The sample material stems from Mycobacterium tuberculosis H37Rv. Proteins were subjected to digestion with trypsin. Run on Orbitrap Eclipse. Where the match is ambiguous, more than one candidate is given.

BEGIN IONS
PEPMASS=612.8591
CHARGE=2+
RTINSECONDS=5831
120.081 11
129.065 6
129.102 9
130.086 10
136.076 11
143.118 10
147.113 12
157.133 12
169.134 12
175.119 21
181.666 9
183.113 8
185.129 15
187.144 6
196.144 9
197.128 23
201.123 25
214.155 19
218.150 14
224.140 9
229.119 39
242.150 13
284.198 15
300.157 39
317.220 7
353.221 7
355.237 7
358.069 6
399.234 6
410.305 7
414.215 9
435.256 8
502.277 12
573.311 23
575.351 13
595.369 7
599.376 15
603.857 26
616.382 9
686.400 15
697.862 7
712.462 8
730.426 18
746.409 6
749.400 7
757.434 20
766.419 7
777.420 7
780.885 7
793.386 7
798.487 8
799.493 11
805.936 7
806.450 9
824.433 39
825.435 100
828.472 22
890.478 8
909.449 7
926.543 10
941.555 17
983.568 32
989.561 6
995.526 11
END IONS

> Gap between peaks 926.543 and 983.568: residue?
For a gap of 57.025, the match is glycine (G), with residue mass 57.021.

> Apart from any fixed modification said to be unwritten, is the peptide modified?
No, nothing to report.

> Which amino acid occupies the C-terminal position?
K = lysine.

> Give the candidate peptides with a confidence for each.
QLGPVNWLVAK
Assignment confidence: almost certain

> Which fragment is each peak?
147.11  y(1)
218.15  y(2)
317.22  y(3)
616.38  y(5)
730.43  y(6)
926.54  y(8)
983.57  y(9)
242.15  b(2)
129.10  y(1)-H2O
130.09  y(1)-NH3
201.12  y(2)-NH3
224.14  b(2)-H2O
989.56  b(9)-H2O
214.16  a(2)
603.86  p-H2O 2+
284.20  internal LVA
414.22  internal NWL

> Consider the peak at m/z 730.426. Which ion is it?
m/z 730.426 corresponds to y(6), i.e. the last 6 residues (NWLVAK), charge 1+.

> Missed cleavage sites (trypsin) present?
There are none.